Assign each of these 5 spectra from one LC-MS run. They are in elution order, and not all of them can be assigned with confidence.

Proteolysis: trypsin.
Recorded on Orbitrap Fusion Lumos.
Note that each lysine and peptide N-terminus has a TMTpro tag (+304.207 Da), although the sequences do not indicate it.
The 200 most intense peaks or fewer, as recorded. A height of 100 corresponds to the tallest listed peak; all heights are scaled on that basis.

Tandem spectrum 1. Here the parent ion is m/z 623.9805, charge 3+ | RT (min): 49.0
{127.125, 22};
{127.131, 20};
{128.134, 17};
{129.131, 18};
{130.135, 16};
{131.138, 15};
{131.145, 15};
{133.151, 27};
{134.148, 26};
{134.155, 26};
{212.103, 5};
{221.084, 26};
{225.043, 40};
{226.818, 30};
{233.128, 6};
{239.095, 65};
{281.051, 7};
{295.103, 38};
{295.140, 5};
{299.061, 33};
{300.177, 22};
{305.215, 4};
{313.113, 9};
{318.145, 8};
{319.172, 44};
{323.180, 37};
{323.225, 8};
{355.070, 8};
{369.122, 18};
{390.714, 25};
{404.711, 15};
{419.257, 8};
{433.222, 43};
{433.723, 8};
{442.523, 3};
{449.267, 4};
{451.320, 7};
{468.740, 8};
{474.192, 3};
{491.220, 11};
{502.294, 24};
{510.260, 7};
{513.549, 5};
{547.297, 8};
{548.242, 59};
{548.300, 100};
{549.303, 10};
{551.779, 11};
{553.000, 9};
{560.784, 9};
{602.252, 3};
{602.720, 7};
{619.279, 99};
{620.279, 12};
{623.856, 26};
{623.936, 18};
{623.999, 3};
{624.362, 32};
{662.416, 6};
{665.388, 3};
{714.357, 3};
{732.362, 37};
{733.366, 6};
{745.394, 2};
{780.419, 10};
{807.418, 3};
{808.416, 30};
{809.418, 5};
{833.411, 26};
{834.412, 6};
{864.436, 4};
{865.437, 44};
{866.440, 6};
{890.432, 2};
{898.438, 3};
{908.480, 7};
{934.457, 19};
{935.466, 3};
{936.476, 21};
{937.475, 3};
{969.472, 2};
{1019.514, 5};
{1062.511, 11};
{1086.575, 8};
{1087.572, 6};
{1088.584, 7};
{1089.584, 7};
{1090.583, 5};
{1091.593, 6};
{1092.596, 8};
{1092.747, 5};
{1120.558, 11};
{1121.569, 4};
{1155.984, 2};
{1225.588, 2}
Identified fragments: 548.300 b3, 619.279 y7, 548.242 y6, 865.437 b6, 319.172 y3, 732.362 y8, 808.416 b5, 133.151 reporter, 134.155 reporter, 833.411 y9, 134.148 reporter, 127.125 reporter, 936.476 b7, 127.131 reporter, 934.457 y10, 129.131 reporter, 128.134 reporter, 130.135 reporter, 131.145 reporter, 131.138 reporter, 620.279 y7 13C, 491.220 y5, 1120.558 b9-H2O, 1062.511 y12, 780.419 a5, 549.303 b3 13C, 419.257 b2, 318.145 PYG internal, 908.480 a7, 866.440 b6 13C, 834.412 y9 13C, 733.366 y8 13C, 1019.514 b8-H2O, 809.418 b5 13C, 305.215 whole tag, 1121.569 b9-H2O 13C, 602.252 y7-NH3, 474.192 y5-NH3, 937.475 b7 13C, 935.466 prec^2, 714.357 y8-H2O, 1225.588 y13
Proposed peptide: GGT(fo)PYGATTIAGGDGSR 0.90
Share of listed intensity explained: 54%
Cleavages seen: 12 of 16

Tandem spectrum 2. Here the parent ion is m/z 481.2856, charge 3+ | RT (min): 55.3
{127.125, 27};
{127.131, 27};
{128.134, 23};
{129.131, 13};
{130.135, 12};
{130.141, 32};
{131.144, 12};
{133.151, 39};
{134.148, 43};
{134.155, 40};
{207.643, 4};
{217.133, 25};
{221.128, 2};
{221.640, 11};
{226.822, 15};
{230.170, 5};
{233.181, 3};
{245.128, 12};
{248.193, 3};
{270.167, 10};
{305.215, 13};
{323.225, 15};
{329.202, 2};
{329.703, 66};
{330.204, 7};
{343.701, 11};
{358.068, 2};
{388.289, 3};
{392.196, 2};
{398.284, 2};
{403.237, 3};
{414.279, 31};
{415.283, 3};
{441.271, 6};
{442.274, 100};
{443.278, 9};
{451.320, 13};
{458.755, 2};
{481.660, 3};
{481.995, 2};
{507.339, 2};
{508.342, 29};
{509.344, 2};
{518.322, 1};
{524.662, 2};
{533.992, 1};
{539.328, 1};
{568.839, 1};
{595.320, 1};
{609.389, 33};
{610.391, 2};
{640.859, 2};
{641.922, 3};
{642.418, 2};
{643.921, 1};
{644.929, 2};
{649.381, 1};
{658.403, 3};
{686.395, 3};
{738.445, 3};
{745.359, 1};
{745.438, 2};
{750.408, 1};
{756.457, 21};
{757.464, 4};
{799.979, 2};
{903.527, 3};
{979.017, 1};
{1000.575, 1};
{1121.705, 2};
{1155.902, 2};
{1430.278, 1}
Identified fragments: 442.274 b1, 134.148 reporter, 134.155 reporter, 133.151 reporter, 609.389 y3, 130.141 reporter, 414.279 a1, 508.342 y2, 127.131 reporter, 127.125 reporter, 217.133 PF-CO internal, 128.134 reporter, 756.457 y4, 305.215 whole tag, 129.131 reporter, 451.320 y1, 130.135 reporter, 131.144 reporter, 245.128 PF internal, 343.701 b3^2, 221.640 b1^2, 270.167 b2^2, 443.278 b1 13C, 757.464 y4 13C, 658.403 a3, 903.527 y5, 738.445 y4-H2O, 415.283 a1 13C, 686.395 b3, 610.391 y3 13C, 458.755 b5-H2O^2, 509.344 y2 13C, 392.196 PFF internal, 1000.575 y6, 539.328 b2
Proposed peptide: HPFFTGK 0.99
Share of listed intensity explained: 78%
Cleavages seen: 6 of 6

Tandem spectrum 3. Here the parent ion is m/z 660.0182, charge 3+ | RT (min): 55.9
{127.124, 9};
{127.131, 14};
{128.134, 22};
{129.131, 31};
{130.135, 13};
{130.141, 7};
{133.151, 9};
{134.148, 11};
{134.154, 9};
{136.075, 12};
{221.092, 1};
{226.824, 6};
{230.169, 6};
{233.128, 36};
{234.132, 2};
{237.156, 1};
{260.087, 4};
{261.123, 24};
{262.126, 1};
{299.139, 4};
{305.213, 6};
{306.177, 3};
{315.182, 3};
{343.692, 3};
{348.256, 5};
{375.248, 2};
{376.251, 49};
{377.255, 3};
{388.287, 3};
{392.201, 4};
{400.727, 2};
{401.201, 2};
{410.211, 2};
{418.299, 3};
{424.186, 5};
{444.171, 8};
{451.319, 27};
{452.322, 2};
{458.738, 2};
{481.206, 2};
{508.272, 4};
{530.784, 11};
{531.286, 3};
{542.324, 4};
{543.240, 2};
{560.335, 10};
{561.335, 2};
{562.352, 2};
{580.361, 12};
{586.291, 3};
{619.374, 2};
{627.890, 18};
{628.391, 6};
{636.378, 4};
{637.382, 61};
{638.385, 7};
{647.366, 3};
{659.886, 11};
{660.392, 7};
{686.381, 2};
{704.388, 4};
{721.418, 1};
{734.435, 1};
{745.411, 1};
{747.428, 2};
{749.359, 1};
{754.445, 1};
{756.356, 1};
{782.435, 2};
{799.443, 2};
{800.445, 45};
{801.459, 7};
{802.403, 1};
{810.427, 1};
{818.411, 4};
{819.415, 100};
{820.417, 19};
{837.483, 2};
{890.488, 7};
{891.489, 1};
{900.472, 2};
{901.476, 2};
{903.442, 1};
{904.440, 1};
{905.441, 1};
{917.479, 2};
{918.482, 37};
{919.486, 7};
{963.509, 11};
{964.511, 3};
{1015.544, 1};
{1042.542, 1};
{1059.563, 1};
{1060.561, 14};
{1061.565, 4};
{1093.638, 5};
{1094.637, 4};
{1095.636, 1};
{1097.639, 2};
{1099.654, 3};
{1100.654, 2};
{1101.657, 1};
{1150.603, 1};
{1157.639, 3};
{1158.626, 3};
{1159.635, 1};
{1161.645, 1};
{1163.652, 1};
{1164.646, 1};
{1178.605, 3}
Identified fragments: 819.415 b6, 637.382 y3, 376.251 b1, 800.445 y4, 918.482 b7, 233.128 PY-CO internal, 129.131 reporter, 451.319 y1, 261.123 PY internal, 128.134 reporter, 820.417 b6 13C, 1060.561 y6, 127.131 reporter, 130.135 reporter, 136.075 Imm-Y, 580.361 y2, 530.784 y6^2, 963.509 y5, 134.148 reporter, 560.335 b3, 133.151 reporter, 134.154 reporter, 127.124 reporter, 444.171 PSSGD internal, 919.486 b7 13C, 890.488 a7, 638.385 y3 13C, 130.141 reporter, 305.213 whole tag, 348.256 a1, 424.186 PYY internal, 1061.565 y6 13C, 542.324 b3-H2O, 260.087 SGD internal, 704.388 b5, 647.366 b4, 531.286 y6^2 13C, 964.511 y5 13C, 377.255 b1 13C, 1178.605 b9, 562.352 y2-H2O, 234.132 PY-CO internal 13C, 481.206 PYYG internal, 452.322 y1 13C, 619.374 y3-H2O, 686.381 b5-H2O, 900.472 b7-H2O, 901.476 b7-H2O 13C, 543.240 PSSGDV internal, 561.335 b3 13C, 400.727 y4^2, 782.435 y4-H2O, 891.489 a7 13C, 262.126 PY internal 13C, 221.092 YG internal, 1150.603 a9, 1042.542 y6-H2O, 1015.544 b8
Proposed peptide: APSSGDVPYYGEK 0.99
Share of listed intensity explained: 82%
Cleavages seen: 11 of 12

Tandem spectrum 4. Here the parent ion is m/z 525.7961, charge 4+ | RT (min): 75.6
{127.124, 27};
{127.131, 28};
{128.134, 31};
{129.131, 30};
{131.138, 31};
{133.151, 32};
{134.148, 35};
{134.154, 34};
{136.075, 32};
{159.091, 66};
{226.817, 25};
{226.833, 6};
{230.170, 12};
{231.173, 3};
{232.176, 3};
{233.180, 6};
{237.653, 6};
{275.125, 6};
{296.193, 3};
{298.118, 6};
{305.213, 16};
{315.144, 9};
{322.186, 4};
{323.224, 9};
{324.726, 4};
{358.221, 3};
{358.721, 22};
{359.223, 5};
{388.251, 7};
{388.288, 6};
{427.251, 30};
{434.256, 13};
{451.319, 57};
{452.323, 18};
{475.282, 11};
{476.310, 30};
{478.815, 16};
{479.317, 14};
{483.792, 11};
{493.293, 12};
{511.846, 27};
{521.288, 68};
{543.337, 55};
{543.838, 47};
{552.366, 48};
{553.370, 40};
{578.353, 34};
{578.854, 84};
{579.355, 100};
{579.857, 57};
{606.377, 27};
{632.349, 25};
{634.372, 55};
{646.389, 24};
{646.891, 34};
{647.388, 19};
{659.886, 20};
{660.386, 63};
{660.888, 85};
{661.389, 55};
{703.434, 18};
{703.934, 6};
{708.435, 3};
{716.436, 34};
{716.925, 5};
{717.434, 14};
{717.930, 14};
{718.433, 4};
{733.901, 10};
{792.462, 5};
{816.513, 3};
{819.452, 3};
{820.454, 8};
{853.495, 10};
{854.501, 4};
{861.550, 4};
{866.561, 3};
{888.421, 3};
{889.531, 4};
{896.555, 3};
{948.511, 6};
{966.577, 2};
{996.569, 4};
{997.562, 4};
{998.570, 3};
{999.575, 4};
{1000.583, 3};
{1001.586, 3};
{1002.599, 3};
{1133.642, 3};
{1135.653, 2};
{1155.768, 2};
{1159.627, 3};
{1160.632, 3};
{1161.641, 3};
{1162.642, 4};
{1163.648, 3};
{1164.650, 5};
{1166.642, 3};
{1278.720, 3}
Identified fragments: 521.288 b2, 159.091 Imm-W, 451.319 y1, 634.372 b3, 134.148 reporter, 134.154 reporter, 716.436 y3, 133.151 reporter, 131.138 reporter, 128.134 reporter, 427.251 y4^2, 129.131 reporter, 127.131 reporter, 127.124 reporter, 606.377 a3, 632.349 y7-NH3^2, 358.721 y3^2, 452.323 y1 13C, 305.213 whole tag, 717.434 y3 13C, 434.256 b1, 493.293 a2, 475.282 y5-NH3^2, 483.792 y5^2, 733.901 y8^2, 853.495 y4, 820.454 b4, 948.511 b5, 359.223 y3^2 13C, 792.462 a4, 718.433 y3 13C2, 854.501 y4 13C, 966.577 y5
Proposed peptide: T(fo)SIWQWIHHQK 0.75; TS(fo)IWQWIHHQK 0.10

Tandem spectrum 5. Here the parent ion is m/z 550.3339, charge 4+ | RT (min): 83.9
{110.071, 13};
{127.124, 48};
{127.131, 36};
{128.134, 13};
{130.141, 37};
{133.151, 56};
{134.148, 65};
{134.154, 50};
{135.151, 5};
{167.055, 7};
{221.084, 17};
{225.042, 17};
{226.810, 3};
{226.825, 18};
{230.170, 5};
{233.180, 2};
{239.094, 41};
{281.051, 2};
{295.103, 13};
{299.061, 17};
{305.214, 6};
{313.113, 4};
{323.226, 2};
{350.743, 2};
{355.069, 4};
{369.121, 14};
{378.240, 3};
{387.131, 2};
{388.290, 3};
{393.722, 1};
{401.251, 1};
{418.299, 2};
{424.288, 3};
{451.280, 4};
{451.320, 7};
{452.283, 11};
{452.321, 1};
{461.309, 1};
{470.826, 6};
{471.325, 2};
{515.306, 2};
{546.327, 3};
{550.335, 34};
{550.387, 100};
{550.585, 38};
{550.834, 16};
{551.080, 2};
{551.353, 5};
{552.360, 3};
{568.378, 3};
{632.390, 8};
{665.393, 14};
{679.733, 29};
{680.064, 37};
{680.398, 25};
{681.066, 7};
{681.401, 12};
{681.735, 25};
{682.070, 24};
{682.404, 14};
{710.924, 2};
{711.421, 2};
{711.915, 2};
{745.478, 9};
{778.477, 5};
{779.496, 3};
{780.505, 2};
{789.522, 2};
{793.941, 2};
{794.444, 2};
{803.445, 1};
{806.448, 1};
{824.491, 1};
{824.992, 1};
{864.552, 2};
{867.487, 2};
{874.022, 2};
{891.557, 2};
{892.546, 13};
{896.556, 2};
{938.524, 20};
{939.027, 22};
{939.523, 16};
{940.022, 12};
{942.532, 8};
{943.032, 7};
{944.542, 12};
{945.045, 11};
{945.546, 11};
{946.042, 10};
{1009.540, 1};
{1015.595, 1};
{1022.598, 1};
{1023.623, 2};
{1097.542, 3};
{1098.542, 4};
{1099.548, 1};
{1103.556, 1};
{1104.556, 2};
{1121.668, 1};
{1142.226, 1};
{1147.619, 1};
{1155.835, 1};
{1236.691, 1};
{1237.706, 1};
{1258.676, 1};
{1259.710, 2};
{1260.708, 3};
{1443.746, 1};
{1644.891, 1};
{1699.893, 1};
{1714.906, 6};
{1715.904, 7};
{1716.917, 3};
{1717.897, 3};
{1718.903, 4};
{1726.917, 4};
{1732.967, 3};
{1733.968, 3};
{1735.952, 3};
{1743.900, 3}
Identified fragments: 134.148 reporter, 133.151 reporter, 134.154 reporter, 127.124 reporter, 550.585 prec^4 13C, 130.141 reporter, 127.131 reporter, 550.335 prec^4, 550.834 prec^4 13C2, 665.393 b3, 128.134 reporter, 452.283 b1, 451.320 y1, 305.214 whole tag, 470.826 y3^2, 135.151 reporter, 778.477 b4, 424.288 a1, 711.421 y7^2 13C, 471.325 y3^2 13C, 891.557 b5, 710.924 y7^2, 551.080 prec^4 13C3, 874.022 y10^2, 824.491 y9^2, 452.321 y1 13C, 824.992 y9^2 13C, 1022.598 b6, 1121.668 b7, 1258.676 b8
Proposed peptide: FVNILMVDGKK and a sodium ion in place of a proton (+21.982 Da), position not fixed by the fragments 0.40